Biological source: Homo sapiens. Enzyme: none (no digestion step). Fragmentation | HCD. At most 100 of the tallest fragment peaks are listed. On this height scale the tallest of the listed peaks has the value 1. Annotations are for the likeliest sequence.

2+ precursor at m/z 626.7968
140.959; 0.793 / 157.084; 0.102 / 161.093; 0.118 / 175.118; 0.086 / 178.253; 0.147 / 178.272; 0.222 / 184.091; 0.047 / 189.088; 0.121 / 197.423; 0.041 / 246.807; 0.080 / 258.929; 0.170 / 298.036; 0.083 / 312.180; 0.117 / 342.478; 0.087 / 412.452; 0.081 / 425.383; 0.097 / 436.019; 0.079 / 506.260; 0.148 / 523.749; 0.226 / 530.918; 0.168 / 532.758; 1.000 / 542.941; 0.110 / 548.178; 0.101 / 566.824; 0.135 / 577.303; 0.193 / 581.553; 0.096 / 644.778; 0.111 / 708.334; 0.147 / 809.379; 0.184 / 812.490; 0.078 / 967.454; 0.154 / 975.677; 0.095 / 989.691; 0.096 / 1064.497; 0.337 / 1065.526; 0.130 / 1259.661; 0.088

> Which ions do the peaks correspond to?
y1 +R: 175.118
y2 +H: 312.180
y4 +GH: 506.260
y5 +A: 577.303
y6 +M: 708.334
y7 +T: 809.379
y9 +GT: 967.454
y10 +P: 1064.497
y10++: 532.758
b2 +ST: 189.088
y10-H2O++: 523.749
a2: 161.093

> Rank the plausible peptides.
STPGTTMAGHHR
Probability correct: 0.99

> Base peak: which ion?
The signal at m/z 532.758 corresponds to y10++, namely the last 10 residues (PGTTMAGHHR), charge 2+.

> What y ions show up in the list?
y1, y2, y4, y5, y6, y7, y9 and y10.

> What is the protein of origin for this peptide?
Forkhead box protein J3 (FOXJ3, Q9UPW0), residues 577 to 588.